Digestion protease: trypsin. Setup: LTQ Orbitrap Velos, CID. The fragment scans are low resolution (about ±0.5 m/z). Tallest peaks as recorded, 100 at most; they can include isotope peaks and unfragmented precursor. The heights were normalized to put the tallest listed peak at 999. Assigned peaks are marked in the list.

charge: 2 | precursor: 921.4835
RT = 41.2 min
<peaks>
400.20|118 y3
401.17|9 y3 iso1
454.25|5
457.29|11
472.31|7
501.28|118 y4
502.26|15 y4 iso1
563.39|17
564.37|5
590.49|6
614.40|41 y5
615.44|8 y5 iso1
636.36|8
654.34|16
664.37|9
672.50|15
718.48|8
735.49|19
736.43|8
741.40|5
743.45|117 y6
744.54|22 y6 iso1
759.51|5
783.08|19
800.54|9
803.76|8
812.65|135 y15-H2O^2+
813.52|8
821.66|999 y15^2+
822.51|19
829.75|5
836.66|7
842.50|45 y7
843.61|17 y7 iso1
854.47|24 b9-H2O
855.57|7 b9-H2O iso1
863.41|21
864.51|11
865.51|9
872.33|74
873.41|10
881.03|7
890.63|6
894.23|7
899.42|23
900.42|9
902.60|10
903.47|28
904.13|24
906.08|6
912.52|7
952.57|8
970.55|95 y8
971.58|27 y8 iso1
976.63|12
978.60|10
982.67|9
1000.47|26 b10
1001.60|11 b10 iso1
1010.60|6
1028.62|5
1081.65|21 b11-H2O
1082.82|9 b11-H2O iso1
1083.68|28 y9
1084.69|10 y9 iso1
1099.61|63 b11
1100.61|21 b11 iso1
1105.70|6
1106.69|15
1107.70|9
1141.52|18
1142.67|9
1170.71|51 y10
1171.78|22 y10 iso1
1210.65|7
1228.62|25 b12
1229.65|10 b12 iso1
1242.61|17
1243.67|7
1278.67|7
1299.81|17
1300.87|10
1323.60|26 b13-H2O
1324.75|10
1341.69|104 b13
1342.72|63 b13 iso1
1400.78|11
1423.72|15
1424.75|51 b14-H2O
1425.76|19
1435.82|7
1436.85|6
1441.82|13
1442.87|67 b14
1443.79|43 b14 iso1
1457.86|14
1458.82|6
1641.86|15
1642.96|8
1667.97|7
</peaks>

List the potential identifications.
VTPSGTESIQVEITPQR
Confidence: confident

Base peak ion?
m/z 821.66 = y15^2+; the last 15 residues (PSGTESIQVEITPQR), charge 2+.